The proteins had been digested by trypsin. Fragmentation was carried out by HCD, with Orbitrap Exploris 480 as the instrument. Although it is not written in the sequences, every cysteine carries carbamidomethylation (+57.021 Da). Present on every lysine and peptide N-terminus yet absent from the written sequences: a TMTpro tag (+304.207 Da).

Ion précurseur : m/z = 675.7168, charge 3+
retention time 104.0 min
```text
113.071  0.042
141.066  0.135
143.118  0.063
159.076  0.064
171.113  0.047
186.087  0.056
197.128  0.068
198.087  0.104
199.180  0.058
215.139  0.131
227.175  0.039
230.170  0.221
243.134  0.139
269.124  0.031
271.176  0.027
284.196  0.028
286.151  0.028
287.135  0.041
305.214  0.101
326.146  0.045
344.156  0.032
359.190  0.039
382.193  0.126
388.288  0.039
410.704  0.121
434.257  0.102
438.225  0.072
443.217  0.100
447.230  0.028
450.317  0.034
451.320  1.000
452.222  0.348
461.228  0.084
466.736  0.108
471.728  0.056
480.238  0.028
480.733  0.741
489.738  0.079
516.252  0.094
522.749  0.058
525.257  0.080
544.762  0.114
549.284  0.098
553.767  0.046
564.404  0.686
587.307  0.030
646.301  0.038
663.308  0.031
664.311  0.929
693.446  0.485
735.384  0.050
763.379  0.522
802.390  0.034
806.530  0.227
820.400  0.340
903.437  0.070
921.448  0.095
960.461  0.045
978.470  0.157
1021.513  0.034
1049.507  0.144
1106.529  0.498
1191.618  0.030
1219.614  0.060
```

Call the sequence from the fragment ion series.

The precursor ion at m/z 675.7168 carries charge 3+, so its neutral mass is 2024.129 Da.

From a start of water plus a proton (19.018), the y ions read from the C-terminal end:
y1 451.320: +432.302 = K(+304.21)
y2 564.404: +113.084 = L/I
y3 693.446: +129.042 = E
y4 806.530: +113.084 = L/I
Spacing between the final y ion and MH+: 1218.61 = an unresolved gap

b ladder, read from the N-terminal end, beginning with a proton (1.007):
b1 434.257: +433.250 = E with the terminal +304.21
b2 549.284: +115.027 = D
b3 664.311: +115.027 = D
b4 763.379: +99.068 = V
b5 820.400: +57.021 = G
b6 921.448: +101.048 = T
b7 978.470: +57.022 = G
b8 1049.507: +71.037 = A
b9 1106.529: +57.022 = G
b10 1219.614: +113.085 = L/I

Spectrum assigned to EDDVGTGAGLLEIK (calc. 2024.129 Da). Note that the steps do not separate L from I.

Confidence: 99%
Annotation:
* 451.320 = y1+
* 664.311 = b3+
* 564.404 = y2+
* 763.379 = b4+
* 1106.529 = b9+
* 693.446 = y3+
* 820.400 = b5+
* 806.530 = y4+
* 978.470 = b7+
* 1049.507 = b8+
* 243.134 = internal-LE
* 141.066 = internal-GT-H2O
* 215.139 = internal-LE-CO
* 434.257 = b1+
* 305.214 = intact tag
* 549.284 = b2+
* 921.448 = b6+
* 903.437 = b6-H2O+
* 159.076 = internal-GT
* 143.118 = internal-GL-CO
* 1219.614 = b10+
* 199.180 = internal-LL-CO
* 186.087 = internal-GAG
* 735.384 = a4+
* 171.113 = internal-GL
* 960.461 = b7-H2O+
* 287.135 = internal-GTGA
* 227.175 = internal-LL
* 646.301 = b3-H2O+
* 802.390 = b5-H2O+
* 1021.513 = a8+
* 1191.618 = a10+
* 284.196 = internal-GLL